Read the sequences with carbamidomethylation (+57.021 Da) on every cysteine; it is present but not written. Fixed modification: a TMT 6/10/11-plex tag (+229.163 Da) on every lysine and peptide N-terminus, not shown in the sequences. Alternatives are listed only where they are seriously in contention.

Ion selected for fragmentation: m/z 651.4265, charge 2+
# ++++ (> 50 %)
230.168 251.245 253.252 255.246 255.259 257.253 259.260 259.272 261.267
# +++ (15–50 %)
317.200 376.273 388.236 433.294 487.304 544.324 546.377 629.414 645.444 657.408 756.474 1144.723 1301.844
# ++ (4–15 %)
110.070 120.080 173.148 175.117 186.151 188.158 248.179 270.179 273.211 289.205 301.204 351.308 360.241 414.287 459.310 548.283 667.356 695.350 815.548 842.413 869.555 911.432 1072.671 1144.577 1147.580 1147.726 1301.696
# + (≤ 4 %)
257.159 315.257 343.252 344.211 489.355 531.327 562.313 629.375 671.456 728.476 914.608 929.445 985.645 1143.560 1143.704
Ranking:
- SAVGIVIGK	secure, 99%
Modified residues: only the fixed ones | Formula: C54[13C]8H110N12[15N]2O15 | Calculated monoisotopic mass: 1300.8484 Da | Matched intensity: 36% | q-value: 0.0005 | Protein match: Far upstream element-binding protein (MGAL_10B027877, A0A8B6FWW3) | Species: Mytilus galloprovincialis | Precursor neutral mass: 1300.838 Da | Order not fixed by the main ion series: none
Fragment ions: y1 = 376.273; y2 = 433.294; y3 = 546.377; y4 = 645.444; y6 = 815.548; y7 = 914.608; y8 = 985.645; b1 = 317.200; b2 = 388.236; b3 = 487.304; b4 = 544.324; b5 = 657.408; b6 = 756.474; b7 = 869.555; a1 = 289.205; a2 = 360.241; a3 = 459.310; a5 = 629.414; a6 = 728.476; p = 1301.844; internal-VGI = 270.179; tag ion = 230.168

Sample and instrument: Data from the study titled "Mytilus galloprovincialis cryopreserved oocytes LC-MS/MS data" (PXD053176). Source organism: Mytilus galloprovincialis. Conditions of this sample: material: oocytes; multiplexed conditions: seawater control, DMSO 1.5 M, ethylene glycol 1.5 M, each cryoprotectant with flash freezing or monitored slow freezing; fraction: 7. The protease here was trypsin. Analysis was carried out on LTQ Orbitrap Elite.